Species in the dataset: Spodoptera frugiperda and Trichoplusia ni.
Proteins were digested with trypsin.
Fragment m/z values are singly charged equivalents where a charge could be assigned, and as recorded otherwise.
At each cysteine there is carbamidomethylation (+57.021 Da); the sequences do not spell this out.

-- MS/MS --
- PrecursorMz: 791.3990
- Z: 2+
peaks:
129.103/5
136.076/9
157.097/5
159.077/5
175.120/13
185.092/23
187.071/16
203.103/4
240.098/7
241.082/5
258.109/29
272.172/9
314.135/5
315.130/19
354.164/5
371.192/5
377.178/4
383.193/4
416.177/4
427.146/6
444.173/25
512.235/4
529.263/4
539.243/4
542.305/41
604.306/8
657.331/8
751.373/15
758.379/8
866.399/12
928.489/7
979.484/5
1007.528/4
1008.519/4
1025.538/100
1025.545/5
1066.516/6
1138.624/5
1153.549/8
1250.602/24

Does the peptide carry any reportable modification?
No modifications to list.

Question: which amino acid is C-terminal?
Arginine, symbol R.

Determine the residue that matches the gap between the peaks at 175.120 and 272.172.
It works out to 97.052, which fits proline (P) (residue mass 97.053).

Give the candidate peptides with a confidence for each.
#1 GEQEIPGLTDGNVPR	99%

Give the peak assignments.
175.120 is y1 | 272.172 is y2 | 542.305 is y5 | 657.331 is y6 | 758.379 is y7 | 928.489 is y9 | 1025.538 is y10 | 1138.624 is y11 | 187.071 is b2 | 315.130 is b3 | 444.173 is b4 | 1007.528 is y10-H2O | 1008.519 is y10-NH3 | 427.146 is b4-NH3 | 539.243 is b5-H2O | 159.077 is a2 | 416.177 is a4 | 240.098 is internal EQ-H2O | 258.109 is internal EQ | 371.192 is internal QEI

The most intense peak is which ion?
The ion y10 accounts for m/z 1025.538: the last 10 residues (PGLTDGNVPR), charge 1+.

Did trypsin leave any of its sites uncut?
Zero.

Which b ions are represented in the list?
b2, b3 and b4.